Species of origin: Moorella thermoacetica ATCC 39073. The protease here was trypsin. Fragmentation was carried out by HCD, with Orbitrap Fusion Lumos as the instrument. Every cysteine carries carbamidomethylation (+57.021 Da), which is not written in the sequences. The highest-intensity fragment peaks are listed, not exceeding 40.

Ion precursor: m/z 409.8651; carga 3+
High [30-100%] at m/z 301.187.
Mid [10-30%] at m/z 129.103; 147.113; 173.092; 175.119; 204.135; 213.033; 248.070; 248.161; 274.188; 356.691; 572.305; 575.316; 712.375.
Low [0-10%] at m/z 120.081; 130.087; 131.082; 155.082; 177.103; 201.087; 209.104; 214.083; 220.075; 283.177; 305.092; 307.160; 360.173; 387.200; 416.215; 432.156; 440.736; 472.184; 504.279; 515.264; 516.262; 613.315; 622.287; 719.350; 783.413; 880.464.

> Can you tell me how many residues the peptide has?
It contains 11 residues.

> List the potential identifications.
#1 AEM[+15.9949]PAHATEVR: confident

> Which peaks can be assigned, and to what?
a2: 173.092
y1: 175.119
b2: 201.087
y2: 274.188
y6++: 356.691
y8++: 440.736
y4: 504.279
y5: 575.316
y6: 712.375
y7: 783.413
y8: 880.464
Probable co-eluting peptide: SCGVDPGK (2+, m/z 410.19): y1 147.113, y2 204.135, b2 248.070, y3 301.187, b3 305.092, y4 416.215, y6 572.305